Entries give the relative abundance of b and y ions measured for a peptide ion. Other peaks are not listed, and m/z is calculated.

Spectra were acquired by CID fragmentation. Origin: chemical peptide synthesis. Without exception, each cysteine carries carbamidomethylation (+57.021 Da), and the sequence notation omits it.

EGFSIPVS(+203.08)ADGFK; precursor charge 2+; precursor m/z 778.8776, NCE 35
334.140 20 b3
351.203 20 y3
421.172 20 b4
534.256 240 b5
730.377 20 b7
827.378 30 y6
1020.488 20 b8
1023.499 999 y8
1136.583 40 y9
1223.615 40 y10

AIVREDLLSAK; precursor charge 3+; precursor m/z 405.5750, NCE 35
185.128 340 b2
209.637 20 y4^2
266.179 10 y5^2
284.197 10 b3
285.174 10 b5^2
305.182 130 y3
342.687 20 b6^2
388.213 20 y7^2
418.266 160 y4
455.771 20 b8^2
466.264 170 y8^2
515.798 999 y9^2
531.350 40 y5
569.341 10 b5
572.340 90 y10^2
684.367 50 b6
797.452 50 b7

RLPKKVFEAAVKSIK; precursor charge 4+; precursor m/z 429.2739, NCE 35
130.602 80 y2^2
147.113 160 y1
248.174 80 b4^2
260.197 40 y2
270.192 160 b2
287.700 80 y5^2
312.221 440 b5^2
323.218 120 y6^2
333.543 120 b8^3
347.229 280 y3
357.222 160 b9^3
358.737 519 y7^2
361.755 160 b6^2
367.245 120 b3
380.901 160 b10^3
407.252 999 y11^3
413.924 320 b11^3
423.258 80 y8^2
435.290 40 b7^2
475.324 280 y4
482.301 40 y13^3
485.633 200 b13^3
495.340 879 b4
496.792 719 y9^2
499.811 480 b8^2
519.996 200 y14^3
523.328 440 b14^3
535.329 240 b9^2
546.327 919 y10^2
570.848 559 b10^2
574.392 280 y5
610.374 320 y11^2
620.382 200 b11^2
645.429 320 y6
684.430 120 b12^2
716.466 480 y7
845.509 80 y8

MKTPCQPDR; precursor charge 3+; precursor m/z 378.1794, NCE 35
175.119 101 y1
194.103 114 y3^2
229.625 13 b4^2
258.132 25 y4^2
260.143 51 b2
290.146 25 y2
309.641 89 b5^2
338.148 25 y5^2
361.190 76 b3
386.674 13 y6^2
387.199 582 y3
437.198 392 y7^2
458.243 38 b4
479.710 51 b8^2
501.245 999 y8^2
515.257 101 y4
618.274 13 b5
746.332 25 b6

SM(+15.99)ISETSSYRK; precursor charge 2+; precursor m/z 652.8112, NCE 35
235.075 200 b2
303.214 100 y2
348.159 200 b3
479.235 100 y8^2
535.777 500 y9^2
553.309 200 y4
579.758 100 b10^2
609.295 200 y10^2
640.341 400 y5
741.389 699 y6
870.432 400 y7
957.464 999 y8
1070.548 500 y9
1158.510 100 b10

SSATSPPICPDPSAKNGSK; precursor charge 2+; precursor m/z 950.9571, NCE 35
405.209 30 y4
434.188 10 b5
533.304 20 y5
604.341 20 y6
685.840 30 y13^2
734.367 999 y14^2
741.378 70 b8
777.883 120 y15^2
788.426 879 y8
805.878 20 b16^2
828.406 50 y16^2
863.925 60 y17^2
877.904 10 b18^2
901.408 80 b9
903.453 20 y9
907.441 40 y18^2
1000.506 180 y10
1113.488 270 b11
1160.536 160 y11
1273.620 10 y12
1368.610 10 b14
1370.673 90 y13
1467.726 230 y14
1496.705 10 b15
1554.758 20 y15